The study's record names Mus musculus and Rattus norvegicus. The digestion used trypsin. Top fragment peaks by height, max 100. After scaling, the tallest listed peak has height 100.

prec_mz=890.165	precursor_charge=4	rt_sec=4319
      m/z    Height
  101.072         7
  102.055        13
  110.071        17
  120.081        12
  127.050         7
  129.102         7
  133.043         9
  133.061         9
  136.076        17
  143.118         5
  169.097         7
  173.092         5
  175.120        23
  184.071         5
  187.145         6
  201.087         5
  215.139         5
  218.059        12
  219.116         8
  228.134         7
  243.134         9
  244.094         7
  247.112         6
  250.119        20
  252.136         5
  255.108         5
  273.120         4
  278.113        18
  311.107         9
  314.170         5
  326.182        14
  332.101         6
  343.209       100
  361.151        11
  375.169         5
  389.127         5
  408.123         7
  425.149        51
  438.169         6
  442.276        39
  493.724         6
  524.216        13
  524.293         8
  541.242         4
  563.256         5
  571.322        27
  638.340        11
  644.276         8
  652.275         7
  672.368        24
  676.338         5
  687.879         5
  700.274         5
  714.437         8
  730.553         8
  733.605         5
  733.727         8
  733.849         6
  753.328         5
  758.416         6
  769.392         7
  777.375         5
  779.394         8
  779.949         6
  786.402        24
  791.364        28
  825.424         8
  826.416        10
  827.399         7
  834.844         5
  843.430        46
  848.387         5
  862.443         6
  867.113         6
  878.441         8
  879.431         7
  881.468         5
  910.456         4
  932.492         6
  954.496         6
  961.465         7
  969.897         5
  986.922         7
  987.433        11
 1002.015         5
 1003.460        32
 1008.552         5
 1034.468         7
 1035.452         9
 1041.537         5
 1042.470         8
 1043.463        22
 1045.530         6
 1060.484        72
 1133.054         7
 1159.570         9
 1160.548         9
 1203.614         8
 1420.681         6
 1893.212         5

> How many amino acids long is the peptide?
The peptide is 31 residues long.

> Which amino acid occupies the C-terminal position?
Arginine, written R.

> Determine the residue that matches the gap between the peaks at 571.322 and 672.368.
Between the peaks lies a gap of 101.046, matching threonine (T), for which the residue mass is 101.048.

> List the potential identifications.
NYM(ox)VQTEDQYSFIHEALLEAVGC(cam)GNTEVPAR - 99%

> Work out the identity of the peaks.
101.07 = imm. Q, 102.06 = imm. E, 110.07 = imm. H, 120.08 = imm. F, 133.04 = imm. C(cam), 136.08 = imm. Y, 169.10 = internal PA, 173.09 = internal EA-CO, 175.12 = y1+, 201.09 = internal EA, 215.14 = internal LE-CO, 218.06 = internal GC(cam), 219.12 = internal M(ox)V-CO, 228.13 = internal VQ, 243.13 = internal LE, 244.09 = internal DQ, 247.11 = internal M(ox)V, 250.12 = a2+, 255.11 = internal GNT-H2O, 273.12 = internal GNT, 278.11 = b2+, 311.11 = internal YM(ox), 314.17 = internal EAL, 326.18 = y3-NH3+, 332.10 = internal C(cam)GN, 343.21 = y3+, 361.15 = b3-CH4SO+, 375.17 = internal M(ox)VQ, 408.12 = b3-NH3+, 425.15 = b3+, 442.28 = y4+, 493.72 = y9-NH3++, 524.22 = b4+, 571.32 = y5+, 652.28 = b5+, 672.37 = y6+, 753.33 = b6+, 769.39 = y7-NH3+, 786.40 = y7+, 825.42 = y8-H2O+, 843.43 = y8+, 986.92 = b16++, 1003.46 = y9+, 1034.47 = b17-H2O++, 1042.47 = y10-H2O+, 1043.46 = b17++, 1060.48 = y10+